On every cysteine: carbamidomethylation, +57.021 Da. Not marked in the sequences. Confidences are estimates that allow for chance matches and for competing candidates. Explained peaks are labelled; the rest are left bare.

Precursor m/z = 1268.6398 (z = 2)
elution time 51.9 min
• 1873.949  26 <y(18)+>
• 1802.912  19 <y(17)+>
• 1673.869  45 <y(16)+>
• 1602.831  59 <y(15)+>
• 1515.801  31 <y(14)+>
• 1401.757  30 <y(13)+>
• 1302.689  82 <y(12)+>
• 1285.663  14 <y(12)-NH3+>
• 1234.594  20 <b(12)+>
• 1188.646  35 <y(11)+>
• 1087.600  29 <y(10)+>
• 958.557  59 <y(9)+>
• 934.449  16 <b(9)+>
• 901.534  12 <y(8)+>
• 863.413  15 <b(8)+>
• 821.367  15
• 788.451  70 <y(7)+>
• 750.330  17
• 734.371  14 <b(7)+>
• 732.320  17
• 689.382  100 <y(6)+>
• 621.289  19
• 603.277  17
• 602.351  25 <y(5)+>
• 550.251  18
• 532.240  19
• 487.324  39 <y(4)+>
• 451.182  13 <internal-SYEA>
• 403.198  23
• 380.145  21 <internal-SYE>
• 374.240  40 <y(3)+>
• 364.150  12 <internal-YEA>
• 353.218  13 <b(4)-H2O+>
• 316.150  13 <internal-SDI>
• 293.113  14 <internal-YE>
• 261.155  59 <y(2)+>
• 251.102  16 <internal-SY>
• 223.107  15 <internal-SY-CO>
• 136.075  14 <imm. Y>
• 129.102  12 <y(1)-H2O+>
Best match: IGLSYEAEASNVNTEGIVSDIINK
Estimated probability: 99%
Mods: none
Precursor error: -2.1 ppm
Share of listed intensity explained: 87%
Backbone bonds with an ion: 17 of 23
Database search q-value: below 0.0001

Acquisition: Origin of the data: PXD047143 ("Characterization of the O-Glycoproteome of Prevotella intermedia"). Taxon: Prevotella intermedia ATCC 25611 = DSM 20706. Sample details: strain: ATCC 25611. The peptides come from proteins digested with trypsin. Note that the instrument was Orbitrap Fusion Lumos.